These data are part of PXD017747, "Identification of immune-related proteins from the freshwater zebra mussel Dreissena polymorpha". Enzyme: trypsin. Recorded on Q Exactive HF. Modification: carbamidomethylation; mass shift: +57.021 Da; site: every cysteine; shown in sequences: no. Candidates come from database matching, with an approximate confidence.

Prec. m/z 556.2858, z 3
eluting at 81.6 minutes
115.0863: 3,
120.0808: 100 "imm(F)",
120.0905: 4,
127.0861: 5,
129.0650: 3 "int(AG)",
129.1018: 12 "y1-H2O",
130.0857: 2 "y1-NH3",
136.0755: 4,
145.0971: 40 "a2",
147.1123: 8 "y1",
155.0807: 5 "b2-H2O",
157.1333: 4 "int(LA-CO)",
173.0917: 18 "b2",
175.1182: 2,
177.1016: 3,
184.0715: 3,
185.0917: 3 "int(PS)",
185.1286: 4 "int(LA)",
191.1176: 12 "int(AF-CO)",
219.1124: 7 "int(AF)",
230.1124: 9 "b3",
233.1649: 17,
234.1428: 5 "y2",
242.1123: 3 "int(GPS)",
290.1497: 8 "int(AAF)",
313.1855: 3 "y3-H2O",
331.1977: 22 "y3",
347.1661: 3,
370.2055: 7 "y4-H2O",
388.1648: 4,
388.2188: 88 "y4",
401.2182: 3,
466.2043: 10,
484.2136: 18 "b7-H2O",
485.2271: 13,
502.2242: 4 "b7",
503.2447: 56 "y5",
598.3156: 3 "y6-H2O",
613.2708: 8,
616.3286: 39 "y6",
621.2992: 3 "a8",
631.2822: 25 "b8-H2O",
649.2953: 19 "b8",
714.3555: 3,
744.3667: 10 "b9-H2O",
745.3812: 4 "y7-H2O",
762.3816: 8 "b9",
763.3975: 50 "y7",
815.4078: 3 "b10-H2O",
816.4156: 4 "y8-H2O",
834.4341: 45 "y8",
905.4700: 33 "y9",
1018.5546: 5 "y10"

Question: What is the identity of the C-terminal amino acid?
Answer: K (lysine).

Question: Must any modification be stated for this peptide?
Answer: No, nothing to report.

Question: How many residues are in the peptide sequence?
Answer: It has 18 residues.

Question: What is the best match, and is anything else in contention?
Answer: TAGAGSGFLAAFIDGPSK, confident

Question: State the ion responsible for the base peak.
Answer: The identity of the m/z 120.0808 peak is imm(F): the immonium ion of phenylalanine.

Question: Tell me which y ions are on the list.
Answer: y1, y2, y3, y4, y5, y6, y7, y8, y9 and y10.

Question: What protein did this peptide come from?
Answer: Filamin-A (DPMN_032751, A0A9D4RKE0), residues 661 to 678.